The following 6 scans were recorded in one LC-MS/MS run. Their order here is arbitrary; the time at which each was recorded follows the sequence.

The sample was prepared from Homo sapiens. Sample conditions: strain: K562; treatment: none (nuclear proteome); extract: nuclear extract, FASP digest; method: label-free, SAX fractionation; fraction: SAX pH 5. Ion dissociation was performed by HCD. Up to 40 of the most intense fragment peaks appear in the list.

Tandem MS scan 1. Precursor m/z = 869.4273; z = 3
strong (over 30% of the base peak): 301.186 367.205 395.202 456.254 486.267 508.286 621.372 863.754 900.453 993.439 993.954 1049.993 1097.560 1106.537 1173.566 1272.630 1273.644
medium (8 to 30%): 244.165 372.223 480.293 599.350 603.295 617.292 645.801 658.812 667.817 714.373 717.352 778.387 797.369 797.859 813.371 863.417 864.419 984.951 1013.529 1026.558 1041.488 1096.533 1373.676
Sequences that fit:
* LSGHLLSASDDHTVC(+57.02)LWDINAGPK, 0.99
Ion assignments:
244.165 y2
301.186 y3
367.205 a4
372.223 y4
395.202 b4
480.293 a5
486.267 y5
508.286 b5
599.350 y6
617.292 b12²⁺
621.372 b6
658.812 b13-H2O²⁺
667.817 b13²⁺
714.373 y7
717.352 b14²⁺
797.369 b15²⁺
863.417 prec-H2O³⁺
863.754 prec-NH3³⁺
900.453 y8
1013.529 y9
1041.488 y19-NH3²⁺
1049.993 y19²⁺
1096.533 b11
1106.537 y20²⁺
1173.566 y10
1272.630 y11
1273.644 y11+i
1373.676 y12
Recorded at 132.5 min

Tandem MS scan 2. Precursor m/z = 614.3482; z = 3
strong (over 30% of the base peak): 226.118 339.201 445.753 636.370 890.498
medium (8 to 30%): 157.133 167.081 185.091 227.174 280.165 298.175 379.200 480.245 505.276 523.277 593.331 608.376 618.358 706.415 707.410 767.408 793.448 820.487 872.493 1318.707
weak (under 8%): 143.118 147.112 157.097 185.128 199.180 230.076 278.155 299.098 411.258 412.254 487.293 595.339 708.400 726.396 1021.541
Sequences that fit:
* AIPQLPSLMPSLLTTMK, 0.99
Ion assignments:
147.112 y1
157.097 internal-PS-CO
157.133 a2
167.081 internal-PS-H2O
185.091 internal-PS
185.128 b2
199.180 internal-LL-CO
226.118 internal-PQ
227.174 internal-LL
278.155 y2
280.165 internal-LPS-H2O
298.175 internal-LPS
339.201 internal-IPQ
379.200 y3
411.258 internal-LPSL
445.753 y8²⁺
480.245 y4
593.331 y5
636.370 internal-PQLPSL
706.415 y6
707.410 b7
793.448 y7
820.487 b8
872.493 y8-H2O
890.498 y8
1021.541 y9
1318.707 y12
Recorded at 221.1 min

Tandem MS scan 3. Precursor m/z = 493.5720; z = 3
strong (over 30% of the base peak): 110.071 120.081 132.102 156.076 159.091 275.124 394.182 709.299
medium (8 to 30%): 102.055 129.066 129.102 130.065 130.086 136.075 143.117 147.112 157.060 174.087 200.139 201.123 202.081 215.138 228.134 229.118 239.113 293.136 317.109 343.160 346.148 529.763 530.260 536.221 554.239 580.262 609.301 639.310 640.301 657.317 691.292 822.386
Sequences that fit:
* NSDLNLLEWTHH, 0.99
Ion assignments:
102.055 immonium E
110.071 immonium H
156.076 y1
159.091 immonium W
174.087 a2
200.139 internal-LN-CO
201.123 internal-DL-CO
202.081 b2
228.134 internal-LN
229.118 internal-DL
239.113 internal-TH
275.124 y2-H2O
293.136 y2
317.109 b3
343.160 internal-DLN
346.148 y5-H2O²⁺
394.182 y3
530.260 internal-LEWT
580.262 y4
639.310 y10²⁺
657.317 b6
691.292 y5-H2O
709.299 y5
822.386 y6
Recorded at 122.9 min

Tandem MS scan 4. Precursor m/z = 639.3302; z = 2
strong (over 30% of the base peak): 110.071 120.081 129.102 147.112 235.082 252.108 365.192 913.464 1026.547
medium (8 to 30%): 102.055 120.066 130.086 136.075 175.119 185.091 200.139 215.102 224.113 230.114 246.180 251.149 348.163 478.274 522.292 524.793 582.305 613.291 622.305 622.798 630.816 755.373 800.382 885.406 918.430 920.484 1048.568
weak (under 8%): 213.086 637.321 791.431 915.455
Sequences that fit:
* NHLLYDEFVK, 0.99
Ion assignments:
102.055 immonium E
110.071 immonium H
120.081 immonium F
129.102 y1-H2O
130.086 y1-NH3
136.075 immonium Y
147.112 y1
224.113 a2
235.082 b2-NH3
246.180 y2
251.149 internal-HL
252.108 b2
348.163 b3-NH3
365.192 b3
478.274 b4
522.292 y4
582.305 y9²⁺
630.816 prec-NH3²⁺
637.321 y5
800.382 y6
885.406 b7
913.464 y7
1026.547 y8
Recorded at 83.5 min

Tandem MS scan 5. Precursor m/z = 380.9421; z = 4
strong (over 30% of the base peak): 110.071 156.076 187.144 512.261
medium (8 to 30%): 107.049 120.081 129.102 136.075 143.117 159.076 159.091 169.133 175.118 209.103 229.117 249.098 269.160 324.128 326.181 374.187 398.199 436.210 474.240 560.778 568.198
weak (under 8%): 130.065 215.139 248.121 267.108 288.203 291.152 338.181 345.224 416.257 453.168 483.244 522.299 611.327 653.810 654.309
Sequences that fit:
* TLDAHEDKVWGLH, 0.99
Ion assignments:
110.071 immonium H
156.076 y1
159.091 immonium W
187.144 a2
209.103 internal-AH
215.139 b2
229.117 internal-LD
249.098 internal-HE-H2O
267.108 internal-HE
269.160 y2
324.128 internal-DAH
326.181 y3
374.187 y9³⁺
436.210 y11³⁺
453.168 internal-DAHE
483.244 y8-H2O²⁺
512.261 y4
560.778 y9²⁺
611.327 y5
653.810 y11²⁺
654.309 y11²⁺+i
Recorded at 53.0 min

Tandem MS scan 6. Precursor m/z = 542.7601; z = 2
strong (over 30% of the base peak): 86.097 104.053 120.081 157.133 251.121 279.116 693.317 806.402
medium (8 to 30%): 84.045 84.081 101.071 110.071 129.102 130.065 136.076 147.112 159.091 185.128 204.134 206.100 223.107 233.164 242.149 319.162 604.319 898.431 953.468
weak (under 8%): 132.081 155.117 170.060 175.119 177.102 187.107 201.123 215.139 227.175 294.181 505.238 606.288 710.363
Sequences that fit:
* MFLSTWDGK, 0.99
Ion assignments:
84.081 immonium K-NH3
86.097 immonium L/I
104.053 immonium M
120.081 immonium F
129.102 y1-H2O
147.112 y1
159.091 immonium W
187.107 y2-NH3
201.123 internal-LS
204.134 y2
251.121 a2
279.116 b2
319.162 y3
505.238 y4
606.288 y5
693.317 y6
806.402 y7
953.468 y8
Recorded at 99.9 min